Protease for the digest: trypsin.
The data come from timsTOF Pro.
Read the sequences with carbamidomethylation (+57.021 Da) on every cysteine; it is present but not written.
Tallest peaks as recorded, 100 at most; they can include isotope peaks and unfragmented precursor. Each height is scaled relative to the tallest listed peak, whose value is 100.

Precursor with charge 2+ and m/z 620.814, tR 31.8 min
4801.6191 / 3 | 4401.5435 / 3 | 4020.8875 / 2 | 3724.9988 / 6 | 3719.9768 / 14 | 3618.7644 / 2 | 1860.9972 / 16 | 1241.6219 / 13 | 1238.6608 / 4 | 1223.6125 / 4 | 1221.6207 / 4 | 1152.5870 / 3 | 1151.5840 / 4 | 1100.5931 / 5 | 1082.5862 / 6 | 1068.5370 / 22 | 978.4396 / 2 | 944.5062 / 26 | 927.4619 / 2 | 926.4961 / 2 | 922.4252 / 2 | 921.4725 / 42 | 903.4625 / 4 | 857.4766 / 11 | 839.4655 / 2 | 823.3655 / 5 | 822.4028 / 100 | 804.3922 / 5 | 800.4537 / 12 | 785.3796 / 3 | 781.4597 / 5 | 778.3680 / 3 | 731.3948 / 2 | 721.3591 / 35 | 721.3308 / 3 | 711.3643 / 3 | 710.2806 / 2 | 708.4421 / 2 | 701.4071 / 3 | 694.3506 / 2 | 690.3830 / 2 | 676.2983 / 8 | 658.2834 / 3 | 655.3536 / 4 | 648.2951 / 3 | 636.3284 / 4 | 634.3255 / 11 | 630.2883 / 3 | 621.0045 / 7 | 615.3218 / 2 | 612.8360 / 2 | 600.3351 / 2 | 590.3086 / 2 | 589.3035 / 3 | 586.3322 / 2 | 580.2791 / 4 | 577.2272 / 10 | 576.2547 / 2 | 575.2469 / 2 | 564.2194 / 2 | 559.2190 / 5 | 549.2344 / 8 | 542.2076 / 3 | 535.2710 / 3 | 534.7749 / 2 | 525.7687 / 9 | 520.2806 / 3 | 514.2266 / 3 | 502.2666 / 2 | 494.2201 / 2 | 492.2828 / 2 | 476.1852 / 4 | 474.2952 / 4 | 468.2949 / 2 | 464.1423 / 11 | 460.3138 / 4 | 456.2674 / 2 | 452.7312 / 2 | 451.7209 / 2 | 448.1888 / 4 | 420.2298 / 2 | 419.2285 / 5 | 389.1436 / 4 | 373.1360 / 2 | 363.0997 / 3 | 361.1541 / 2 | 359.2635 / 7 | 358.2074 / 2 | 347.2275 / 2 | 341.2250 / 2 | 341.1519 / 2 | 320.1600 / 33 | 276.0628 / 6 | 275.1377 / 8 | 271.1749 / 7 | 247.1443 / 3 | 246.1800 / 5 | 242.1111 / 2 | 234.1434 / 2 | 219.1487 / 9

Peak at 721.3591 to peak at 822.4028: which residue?
For a gap of 101.0437, the match is threonine (T), with residue mass 101.0477.

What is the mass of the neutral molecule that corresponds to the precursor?
By the relation M = (m/z − 1.00728) × 2, M is 1239.613 Da.

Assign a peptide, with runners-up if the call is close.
{"TAFVTSCDIVK": 0.99}

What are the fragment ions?
246.18 (y2 +VK); 359.26 (y3 +I); 474.30 (y4 +D); 634.33 (y5 +C); 721.36 (y6 +S); 822.40 (y7 +T); 921.47 (y8 +V); 1068.54 (y9 +F); 534.77 (y9++); 320.16 (b3 +TAF); 419.23 (b4 +V); 520.28 (b5 +T); 804.39 (y7-H2O); 903.46 (y8-H2O); 452.73 (y8-NH3++); 525.77 (y9-H2O++); 502.27 (b5-H2O); 589.30 (b6-H2O); 492.28 (a5); 219.15 (int(FV-CO)); 247.14 (int(FV)); 276.06 (int(CD)); 363.10 (int(SCD)); 448.19 (int(VTSC)); 464.14 (int(TSCD)); 476.19 (int(SCDI)); 420.23 (b4 M+1); 590.31 (b6-H2O M+1)